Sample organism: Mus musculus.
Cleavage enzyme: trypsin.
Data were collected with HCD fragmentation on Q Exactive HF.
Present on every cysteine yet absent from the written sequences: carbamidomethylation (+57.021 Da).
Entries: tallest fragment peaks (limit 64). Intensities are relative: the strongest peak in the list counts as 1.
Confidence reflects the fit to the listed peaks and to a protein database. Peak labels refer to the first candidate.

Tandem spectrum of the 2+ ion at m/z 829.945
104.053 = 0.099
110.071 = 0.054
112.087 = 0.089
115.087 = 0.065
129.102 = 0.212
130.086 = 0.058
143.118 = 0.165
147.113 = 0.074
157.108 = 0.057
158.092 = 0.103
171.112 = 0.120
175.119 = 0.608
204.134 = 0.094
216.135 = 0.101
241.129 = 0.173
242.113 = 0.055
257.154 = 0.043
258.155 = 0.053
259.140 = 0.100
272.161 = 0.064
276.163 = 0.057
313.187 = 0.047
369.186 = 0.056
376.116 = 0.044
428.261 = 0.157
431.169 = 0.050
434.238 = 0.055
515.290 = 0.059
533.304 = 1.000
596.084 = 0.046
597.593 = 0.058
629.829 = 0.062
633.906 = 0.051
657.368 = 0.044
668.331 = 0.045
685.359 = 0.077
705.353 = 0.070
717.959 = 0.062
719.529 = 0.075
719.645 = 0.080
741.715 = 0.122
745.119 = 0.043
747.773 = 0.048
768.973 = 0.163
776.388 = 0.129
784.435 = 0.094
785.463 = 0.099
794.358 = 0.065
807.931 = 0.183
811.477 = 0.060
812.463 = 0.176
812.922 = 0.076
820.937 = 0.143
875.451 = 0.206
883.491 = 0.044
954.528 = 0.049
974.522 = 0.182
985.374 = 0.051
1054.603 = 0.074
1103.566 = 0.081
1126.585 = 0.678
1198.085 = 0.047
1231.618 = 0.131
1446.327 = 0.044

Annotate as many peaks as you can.
175.12 → y1 +R
276.16 → y2 +T
434.24 → y4 +GT
533.30 → y5 +V
705.35 → y7 +GD
776.39 → y8 +A
875.45 → y9 +V
974.52 → y10 +V
1103.57 → y11 +E
1231.62 → y12 +Q
171.11 → b2 +GI
272.16 → b3 +T
428.26 → b4 +R
685.36 → b6 +QE
784.44 → b7 +V
883.49 → b8 +V
954.53 → b9 +A
1126.59 → b11 +GD
157.11 → y1-H2O
158.09 → y1-NH3
258.16 → y2-H2O
259.14 → y2-NH3
515.29 → y5-H2O
668.33 → b6-NH3
143.12 → a2
657.37 → a6
820.94 → precursor-H2O(2+)
112.09 → Imm-R-NH3

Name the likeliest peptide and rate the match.
GITRQEVVAGDVGTTR
Chance of being right: 0.99

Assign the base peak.
It is y5 at m/z 533.304: the last 5 residues (VGTTR), charge 1+.

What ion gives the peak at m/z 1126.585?
The peak at m/z 1126.585 is assigned to b11, which represents the first 11 residues (GITRQEVVAGD), charge 1+.